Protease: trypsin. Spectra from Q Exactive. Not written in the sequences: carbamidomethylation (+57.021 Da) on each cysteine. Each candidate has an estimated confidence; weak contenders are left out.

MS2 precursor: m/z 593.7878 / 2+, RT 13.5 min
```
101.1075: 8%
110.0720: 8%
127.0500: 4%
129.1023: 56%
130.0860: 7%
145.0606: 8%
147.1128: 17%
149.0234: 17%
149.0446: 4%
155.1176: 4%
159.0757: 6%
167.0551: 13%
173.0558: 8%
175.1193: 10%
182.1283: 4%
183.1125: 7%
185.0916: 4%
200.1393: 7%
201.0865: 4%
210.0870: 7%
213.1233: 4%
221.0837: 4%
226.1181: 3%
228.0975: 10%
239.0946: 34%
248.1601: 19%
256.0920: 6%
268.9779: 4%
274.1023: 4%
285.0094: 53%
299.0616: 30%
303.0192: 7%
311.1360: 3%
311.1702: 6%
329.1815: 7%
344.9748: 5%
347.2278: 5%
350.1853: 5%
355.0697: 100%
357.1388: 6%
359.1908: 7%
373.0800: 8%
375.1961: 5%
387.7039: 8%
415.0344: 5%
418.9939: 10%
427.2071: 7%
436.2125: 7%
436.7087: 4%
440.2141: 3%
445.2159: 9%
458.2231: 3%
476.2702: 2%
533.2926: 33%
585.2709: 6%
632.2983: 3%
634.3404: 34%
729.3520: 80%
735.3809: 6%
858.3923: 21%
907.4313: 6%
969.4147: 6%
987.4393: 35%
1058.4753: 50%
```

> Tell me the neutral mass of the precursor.
The value is 1185.561 Da, the product of (m/z − 1.00728) and 2.

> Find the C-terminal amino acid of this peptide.
Residue: arginine (R).

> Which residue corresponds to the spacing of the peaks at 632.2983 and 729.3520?
Taking the difference yields 97.0537, in agreement with proline (P), residue mass 97.0528.

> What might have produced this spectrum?
KAEEPQEAER
Chance of being right: 0.99
Other possibilities: none close

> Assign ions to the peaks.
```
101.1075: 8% a1
110.0720: 8% ?
127.0500: 4% ?
129.1023: 56% ?
130.0860: 7% ?
145.0606: 8% ?
147.1128: 17% ?
149.0234: 17% ?
149.0446: 4% ?
155.1176: 4% ?
159.0757: 6% ?
167.0551: 13% ?
173.0558: 8% ?
175.1193: 10% y1
182.1283: 4% b2-H2O
183.1125: 7% b2-NH3
185.0916: 4% ?
200.1393: 7% b2
201.0865: 4% ?
210.0870: 7% ?
213.1233: 4% ?
221.0837: 4% ?
226.1181: 3% ?
228.0975: 10% ?
239.0946: 34% ?
248.1601: 19% ?
256.0920: 6% ?
268.9779: 4% ?
274.1023: 4% ?
285.0094: 53% ?
299.0616: 30% ?
303.0192: 7% ?
311.1360: 3% ?
311.1702: 6% b3-H2O
329.1815: 7% b3
344.9748: 5% ?
347.2278: 5% ?
350.1853: 5% ?
355.0697: 100% ?
357.1388: 6% ?
359.1908: 7% ?
373.0800: 8% ?
375.1961: 5% y3
387.7039: 8% ?
415.0344: 5% ?
418.9939: 10% ?
427.2071: 7% ?
436.2125: 7% ?
436.7087: 4% ?
440.2141: 3% b4-H2O
445.2159: 9% ?
458.2231: 3% b4
476.2702: 2% ?
533.2926: 33% ?
585.2709: 6% parent-NH3++
632.2983: 3% y5
634.3404: 34% ?
729.3520: 80% y6
735.3809: 6% ?
858.3923: 21% y7
907.4313: 6% ?
969.4147: 6% y8-H2O
987.4393: 35% y8
1058.4753: 50% y9
```

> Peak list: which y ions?
y1, y3, y5, y6, y7, y8 and y9.